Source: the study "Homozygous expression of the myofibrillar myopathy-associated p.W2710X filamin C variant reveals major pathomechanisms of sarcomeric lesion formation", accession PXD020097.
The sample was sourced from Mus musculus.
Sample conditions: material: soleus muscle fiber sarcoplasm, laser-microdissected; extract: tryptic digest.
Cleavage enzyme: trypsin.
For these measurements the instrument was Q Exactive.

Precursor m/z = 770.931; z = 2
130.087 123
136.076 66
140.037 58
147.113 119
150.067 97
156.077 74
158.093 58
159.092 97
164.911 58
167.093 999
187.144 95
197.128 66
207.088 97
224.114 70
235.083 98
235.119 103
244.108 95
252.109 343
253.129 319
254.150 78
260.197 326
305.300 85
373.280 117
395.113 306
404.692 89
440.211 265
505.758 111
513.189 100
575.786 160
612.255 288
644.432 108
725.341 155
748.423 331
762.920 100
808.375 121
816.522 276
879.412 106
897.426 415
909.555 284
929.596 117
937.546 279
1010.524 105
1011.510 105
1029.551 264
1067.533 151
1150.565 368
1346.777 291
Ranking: {"(+57.02)-HGC(+57.02)TVLTALGTILK": "50%", "H(+57.02)GC(+57.02)TVLTALGTILK": "40%"}
The doubt is over which residue is modified.
Source protein: Myoglobin (Mb, P04247) | Location: 65-78 | Precursor neutral mass: 1539.847 Da
Peak assignments, taking the likeliest candidate: 130.087 = y1-NH3; 147.113 = y1; 167.093 = a1; 224.114 = a2; 252.109 = b2; 260.197 = y2; 373.280 = y3; 404.692 = b7-H2O^2; 440.211 = b8-H2O^2; 505.758 = b9^2; 513.189 = b4; 575.786 = b11-H2O^2; 612.255 = b5; 644.432 = y6; 725.341 = b6; 808.375 = b7-H2O; 816.522 = y8; 879.412 = b8-H2O; 897.426 = b8; 929.596 = y9; 1067.533 = b10; 1150.565 = b11-H2O; 1346.777 = y13